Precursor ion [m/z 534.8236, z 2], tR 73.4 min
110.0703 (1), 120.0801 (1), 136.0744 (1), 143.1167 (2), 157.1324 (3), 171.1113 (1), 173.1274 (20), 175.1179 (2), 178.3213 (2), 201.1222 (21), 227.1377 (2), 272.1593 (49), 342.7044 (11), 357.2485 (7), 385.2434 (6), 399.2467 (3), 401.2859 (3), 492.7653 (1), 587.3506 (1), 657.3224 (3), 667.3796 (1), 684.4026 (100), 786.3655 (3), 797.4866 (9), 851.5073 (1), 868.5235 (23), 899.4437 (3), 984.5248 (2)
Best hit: SLAIPADILR [0.99]
Modified residues: none | Calculated monoisotopic mass: 1067.6339 Da | Bond coverage: 6 of 9 | Precursor neutral mass: 1067.633 Da | Order not shown by the fragments: S1-L2, A6-D7
Annotated peaks: [(175.1179, "y1"), (401.2859, "y3"), (587.3506, "y5"), (684.4026, "y6"), (342.7044, "y6^2"), (797.4866, "y7"), (399.2467, "y7^2"), (868.5235, "y8"), (201.1222, "b2"), (272.1593, "b3"), (385.2434, "b4"), (667.3796, "y6-NH3"), (173.1274, "a2"), (357.2485, "a4")]

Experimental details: Species listed for the study: Yarrowia lipolytica and Rhodotorula toruloides. Recorded for this sample: strain: IFO0880; material: cells; method: label-free data-dependent acquisition, Orbitrap Fusion Lumos. Enzyme: trypsin. Method used for fragmentation: HCD.